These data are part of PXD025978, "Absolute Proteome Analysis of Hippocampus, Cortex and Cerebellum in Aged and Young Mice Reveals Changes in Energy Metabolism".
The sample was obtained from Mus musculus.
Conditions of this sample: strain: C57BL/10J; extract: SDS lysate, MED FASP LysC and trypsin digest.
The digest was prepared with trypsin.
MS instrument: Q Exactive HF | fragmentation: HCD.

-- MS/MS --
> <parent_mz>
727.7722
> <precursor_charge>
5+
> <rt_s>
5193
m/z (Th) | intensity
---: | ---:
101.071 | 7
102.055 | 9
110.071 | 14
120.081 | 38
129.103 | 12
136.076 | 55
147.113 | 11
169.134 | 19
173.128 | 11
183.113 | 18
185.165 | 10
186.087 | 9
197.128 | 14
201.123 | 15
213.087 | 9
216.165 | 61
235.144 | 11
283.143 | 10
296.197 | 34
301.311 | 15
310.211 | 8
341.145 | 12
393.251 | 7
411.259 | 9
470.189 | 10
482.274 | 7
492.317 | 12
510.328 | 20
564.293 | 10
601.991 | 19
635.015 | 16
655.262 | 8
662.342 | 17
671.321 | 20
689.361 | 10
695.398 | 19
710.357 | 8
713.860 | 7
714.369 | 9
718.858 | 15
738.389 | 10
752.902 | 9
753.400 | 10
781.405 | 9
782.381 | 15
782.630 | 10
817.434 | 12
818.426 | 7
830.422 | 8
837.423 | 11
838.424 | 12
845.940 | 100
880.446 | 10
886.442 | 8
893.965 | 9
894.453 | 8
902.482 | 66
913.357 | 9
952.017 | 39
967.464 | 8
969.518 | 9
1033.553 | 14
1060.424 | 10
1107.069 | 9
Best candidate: VTLPVPDQEGQEEFYVLGEDARAQPQNLARHK (confidence 0.90)
PTMs: none
Molecular formula: C159H248N46O52
Precursor error: +1.9 ppm
Intensity explained: 71%
Bonds covered: 14 of 31
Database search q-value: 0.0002
Protein match: UBX domain-containing protein 6 (Ubxn6, Q99PL6)
Protein's organism: Mus musculus
Neutral mass: 3633.825 Da
Residues whose order the peaks leave open: V1-T2, L3-P4, P6-E12, A21-Q24, P25-H31
Fragment ions: immonium Q = 101.071; immonium E = 102.055; immonium H = 110.071; immonium F = 120.081; y1-H2O = 129.103; immonium Y = 136.076; y1 = 147.113; internal PV-CO = 169.134; a2 = 173.128; b2-H2O = 183.113; internal GQ = 186.087; internal PV = 197.128; b2 = 201.123; internal PD = 213.087; b3-H2O = 296.197; internal LPV = 310.211; internal PDQ = 341.145; b4-H2O = 393.251; b4 = 411.259; internal PDQE = 470.189; y8 2+ = 482.274; b5-H2O = 492.317; b5 = 510.328; y15 3+ = 564.293; y16 3+ = 601.991; y17 3+ = 635.015; y18 3+ = 689.361; y12 2+ = 695.398; y19 3+ = 738.389; y13 2+ = 752.902; y13 2+ iso1 = 753.400; y20 3+ = 781.405; y14 2+ = 817.434; y15-NH3 2+ = 837.423; y15 2+ = 845.940; y16-NH3 2+ = 893.965; y16 2+ = 902.482; y17 2+ = 952.017; y18 2+ = 1033.553; y19 2+ = 1107.069